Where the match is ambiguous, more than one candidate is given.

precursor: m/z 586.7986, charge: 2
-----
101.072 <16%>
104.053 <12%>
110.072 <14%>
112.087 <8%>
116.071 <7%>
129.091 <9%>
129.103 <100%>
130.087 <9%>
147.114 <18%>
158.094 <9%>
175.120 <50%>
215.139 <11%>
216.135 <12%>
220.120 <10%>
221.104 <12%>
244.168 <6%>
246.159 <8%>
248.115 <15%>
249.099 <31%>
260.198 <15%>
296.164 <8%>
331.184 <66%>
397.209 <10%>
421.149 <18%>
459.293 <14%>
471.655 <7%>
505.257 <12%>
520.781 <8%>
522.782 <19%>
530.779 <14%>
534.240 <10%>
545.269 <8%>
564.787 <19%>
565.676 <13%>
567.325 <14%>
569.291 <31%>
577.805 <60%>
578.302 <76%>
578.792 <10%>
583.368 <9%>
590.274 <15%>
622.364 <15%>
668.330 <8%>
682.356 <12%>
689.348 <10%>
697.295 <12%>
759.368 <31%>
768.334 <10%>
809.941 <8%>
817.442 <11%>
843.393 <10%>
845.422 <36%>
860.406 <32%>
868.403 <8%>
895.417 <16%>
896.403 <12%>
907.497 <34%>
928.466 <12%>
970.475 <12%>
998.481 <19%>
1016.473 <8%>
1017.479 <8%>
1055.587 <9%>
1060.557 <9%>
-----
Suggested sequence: [-17.0265]-QAITDRMQAR
Est. probability: 99%
Formula: C47H81N17O16S | Monoisotopic mass: 1171.5768 Da | Mass error: +5.0 ppm | Share of listed intensity explained: 25% | Backbone bonds with an ion: 6 of 9 | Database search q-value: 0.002 | Neutral mass: 1171.583 Da | Residues the ladder does not order: Q1-I3, M7-Q8
Fragment matches:
y5(2+): 331.184
y1: 175.120
y7-NH3: 860.406
y6-NH3: 759.368
b9: 998.481
immonium Q: 101.072
y4: 505.257
immonium M: 104.053
b4: 397.209
y1-NH3: 158.094
b6: 668.330
y2: 246.159
b3: 296.164
immonium R-NH3: 112.087

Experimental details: Taxonomy: Acididesulfobacillus acetoxydans. Sample details: strain: DSM 29876; material: cells; medium: anoxic basal medium with glycerol and yeast extract; time: mid-exponential phase; treatment: sulfate as electron acceptor (20 mM sulfate). Protease used: trypsin. Instrument: Orbitrap Exploris 480 (fragmentation by HCD).